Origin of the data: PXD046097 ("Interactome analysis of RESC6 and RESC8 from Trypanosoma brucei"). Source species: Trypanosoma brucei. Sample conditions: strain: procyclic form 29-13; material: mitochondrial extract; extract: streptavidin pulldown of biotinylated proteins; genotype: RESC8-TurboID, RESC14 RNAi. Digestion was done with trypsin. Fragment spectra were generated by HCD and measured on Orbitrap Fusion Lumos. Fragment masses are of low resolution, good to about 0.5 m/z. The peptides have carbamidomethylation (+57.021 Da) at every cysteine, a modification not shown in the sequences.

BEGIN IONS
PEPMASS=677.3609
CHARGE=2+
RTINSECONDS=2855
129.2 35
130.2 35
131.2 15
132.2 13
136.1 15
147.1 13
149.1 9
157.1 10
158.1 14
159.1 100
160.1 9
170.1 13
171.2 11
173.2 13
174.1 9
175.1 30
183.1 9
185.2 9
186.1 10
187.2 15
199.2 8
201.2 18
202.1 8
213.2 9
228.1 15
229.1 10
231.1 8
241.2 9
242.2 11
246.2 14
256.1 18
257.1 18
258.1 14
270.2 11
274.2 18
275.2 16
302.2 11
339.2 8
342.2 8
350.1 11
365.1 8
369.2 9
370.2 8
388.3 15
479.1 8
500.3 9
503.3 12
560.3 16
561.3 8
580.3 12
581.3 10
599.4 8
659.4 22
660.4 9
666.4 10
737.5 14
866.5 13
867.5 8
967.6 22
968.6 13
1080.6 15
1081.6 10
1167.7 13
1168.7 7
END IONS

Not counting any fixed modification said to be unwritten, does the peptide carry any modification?
The answer is no.

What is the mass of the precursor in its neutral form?
Subtract 1.00728 from the m/z and multiply the result by 2: 1352.707 Da.

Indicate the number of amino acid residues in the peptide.
Residue count: 11.

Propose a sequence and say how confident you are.
WSLTEAYDIKK
Conf.: 0.99
Close rivals: n/a

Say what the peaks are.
{"147.1": "y1", "275.2": "y2", "388.3": "y3", "503.3": "y4", "666.4": "y5", "737.5": "y6", "866.5": "y7", "967.6": "y8", "1080.6": "y9", "1167.7": "y10", "274.2": "b2", "129.2": "y1-H2O", "256.1": "b2-H2O", "369.2": "b3-H2O", "599.4": "b5-H2O", "246.2": "a2", "136.1": "immonium Y", "867.5": "y7 iso1", "968.6": "y8 iso1", "1081.6": "y9 iso1", "1168.7": "y10 iso1"}

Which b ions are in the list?
b2.

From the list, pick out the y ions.
y1, y2, y3, y4, y5, y6, y7, y8, y9 and y10.